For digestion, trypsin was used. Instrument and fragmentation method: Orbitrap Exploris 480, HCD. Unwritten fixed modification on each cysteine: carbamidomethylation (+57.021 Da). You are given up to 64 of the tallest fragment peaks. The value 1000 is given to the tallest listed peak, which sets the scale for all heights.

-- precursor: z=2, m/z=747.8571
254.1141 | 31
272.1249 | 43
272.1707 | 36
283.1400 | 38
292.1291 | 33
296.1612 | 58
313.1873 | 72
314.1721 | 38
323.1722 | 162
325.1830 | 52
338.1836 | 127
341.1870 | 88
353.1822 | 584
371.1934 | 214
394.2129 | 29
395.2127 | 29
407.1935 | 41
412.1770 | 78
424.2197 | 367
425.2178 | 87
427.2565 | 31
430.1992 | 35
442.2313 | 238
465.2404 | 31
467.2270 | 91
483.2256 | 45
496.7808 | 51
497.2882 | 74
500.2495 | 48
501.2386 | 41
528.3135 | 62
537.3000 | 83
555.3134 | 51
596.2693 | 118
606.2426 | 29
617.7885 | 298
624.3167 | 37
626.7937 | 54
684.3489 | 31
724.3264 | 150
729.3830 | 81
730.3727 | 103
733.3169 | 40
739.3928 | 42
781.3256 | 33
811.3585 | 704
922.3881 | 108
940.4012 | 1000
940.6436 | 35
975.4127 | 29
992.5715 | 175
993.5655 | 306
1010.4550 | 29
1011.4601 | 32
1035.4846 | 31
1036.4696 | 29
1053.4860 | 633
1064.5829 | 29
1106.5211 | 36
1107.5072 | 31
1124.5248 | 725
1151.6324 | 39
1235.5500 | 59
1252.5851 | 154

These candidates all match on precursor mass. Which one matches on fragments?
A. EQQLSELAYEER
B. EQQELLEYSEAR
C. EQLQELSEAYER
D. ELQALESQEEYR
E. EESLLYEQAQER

D, peptide ELQALESQEEYR. Matched fragment ions of the b and y series: 1 for A, 0 for B, 3 for C, 13 for D and 0 for E.

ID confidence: very high, 99%
Labelled peaks: y7 940.4012, y9 1124.5248, y6 811.3585, y8 1053.4860, b3-H2O 353.1822, b4-H2O 424.2197, y10-H2O++ 617.7885, b4 442.2313, b3 371.1934, y10 1252.5851, y5 724.3264, y2 338.1836, y4 596.2693, y7-H2O 922.3881, y3 467.2270, b5-H2O 537.3000, internal-LQA 313.1873, y10-NH3 1235.5500, internal-ALE-H2O 296.1612, y10++ 626.7937, b5 555.3134, internal-ALE 314.1721, y9-H2O 1106.5211, b9-NH3 1011.4601, y9-NH3 1107.5072, y8-H2O 1035.4846, y8-NH3 1036.4696